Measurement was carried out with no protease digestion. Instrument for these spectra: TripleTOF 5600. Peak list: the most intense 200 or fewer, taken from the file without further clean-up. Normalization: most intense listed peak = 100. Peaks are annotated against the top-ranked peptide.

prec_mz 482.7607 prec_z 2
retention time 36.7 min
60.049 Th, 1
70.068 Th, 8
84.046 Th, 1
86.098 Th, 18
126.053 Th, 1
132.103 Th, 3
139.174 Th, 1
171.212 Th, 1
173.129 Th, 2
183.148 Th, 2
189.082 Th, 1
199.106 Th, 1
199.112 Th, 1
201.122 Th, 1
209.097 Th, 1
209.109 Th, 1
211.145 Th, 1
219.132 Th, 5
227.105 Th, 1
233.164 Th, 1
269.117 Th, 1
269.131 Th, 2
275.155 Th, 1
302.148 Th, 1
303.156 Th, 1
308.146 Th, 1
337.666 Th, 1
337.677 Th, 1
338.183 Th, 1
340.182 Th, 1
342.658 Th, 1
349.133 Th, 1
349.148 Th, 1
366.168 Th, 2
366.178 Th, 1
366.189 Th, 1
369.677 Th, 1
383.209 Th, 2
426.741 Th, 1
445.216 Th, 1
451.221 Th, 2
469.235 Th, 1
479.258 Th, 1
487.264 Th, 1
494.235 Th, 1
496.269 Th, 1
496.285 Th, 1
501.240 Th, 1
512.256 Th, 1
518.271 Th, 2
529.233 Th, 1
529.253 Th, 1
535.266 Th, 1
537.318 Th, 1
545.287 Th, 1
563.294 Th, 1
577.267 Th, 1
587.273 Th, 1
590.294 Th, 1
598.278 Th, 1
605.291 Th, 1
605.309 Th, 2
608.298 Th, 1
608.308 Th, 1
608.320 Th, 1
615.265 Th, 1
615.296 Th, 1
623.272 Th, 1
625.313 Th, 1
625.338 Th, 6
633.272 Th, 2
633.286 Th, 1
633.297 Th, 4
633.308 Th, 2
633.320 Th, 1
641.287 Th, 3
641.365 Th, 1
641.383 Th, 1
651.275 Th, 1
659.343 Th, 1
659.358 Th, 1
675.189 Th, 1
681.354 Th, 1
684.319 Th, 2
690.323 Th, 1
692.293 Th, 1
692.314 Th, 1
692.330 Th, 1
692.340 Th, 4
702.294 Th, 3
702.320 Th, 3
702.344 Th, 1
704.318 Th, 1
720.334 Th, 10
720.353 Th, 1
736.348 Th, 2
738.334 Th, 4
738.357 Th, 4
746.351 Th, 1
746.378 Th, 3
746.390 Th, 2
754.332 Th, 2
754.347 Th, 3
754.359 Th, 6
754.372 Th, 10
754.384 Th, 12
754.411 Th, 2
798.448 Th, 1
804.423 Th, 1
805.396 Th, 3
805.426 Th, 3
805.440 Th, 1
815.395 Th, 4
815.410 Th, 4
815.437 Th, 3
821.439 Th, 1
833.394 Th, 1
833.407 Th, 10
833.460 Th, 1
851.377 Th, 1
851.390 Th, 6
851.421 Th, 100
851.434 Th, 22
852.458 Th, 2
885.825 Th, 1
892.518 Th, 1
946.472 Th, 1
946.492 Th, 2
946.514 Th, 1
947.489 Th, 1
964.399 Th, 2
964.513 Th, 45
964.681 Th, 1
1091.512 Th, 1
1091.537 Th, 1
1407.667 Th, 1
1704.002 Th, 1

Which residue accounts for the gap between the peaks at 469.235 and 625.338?
They sit 156.103 apart, and that matches arginine (R) (residue mass 156.101).

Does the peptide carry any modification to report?
No, there is none to report.

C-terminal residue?
L/I = leucine or isoleucine.

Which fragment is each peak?
ion	m/z
y1 +L	132.103
y2 +S	219.132
y4 +YS	469.235
y5 +R	625.338
y6 +E	754.372
y7 +P	851.421
b2 +LP	211.145
b3 +E	340.182
b4 +R	496.285
b5 +Y	659.343
b6 +S	746.378
b7 +S	833.407
y2-H2O	201.122
y4-H2O	451.221
y5-NH3	608.298
y6-H2O	736.348
b4-NH3	479.258
b7-H2O	815.410
a2	183.148
int. RYSS	494.235
int. PERYS	633.297
imm(P)	70.068
imm(L/I)	86.098

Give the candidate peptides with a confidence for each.
LPERYSSL
Assignment confidence: 99%
Runners-up: none

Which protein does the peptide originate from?
Geranylgeranyl transferase type-1 subunit beta (PGGT1B, P53609), residues 36 to 43.

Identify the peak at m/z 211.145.
m/z: 211.145 | Ion: b2 | Description: the first 2 residues (LP), charge 1+

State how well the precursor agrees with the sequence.
The theoretical m/z is 482.7585, which gives an error of +4.5 ppm.

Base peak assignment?
Peak m/z 851.421 -> y7: the last 7 residues (PERYSSL), charge 1+.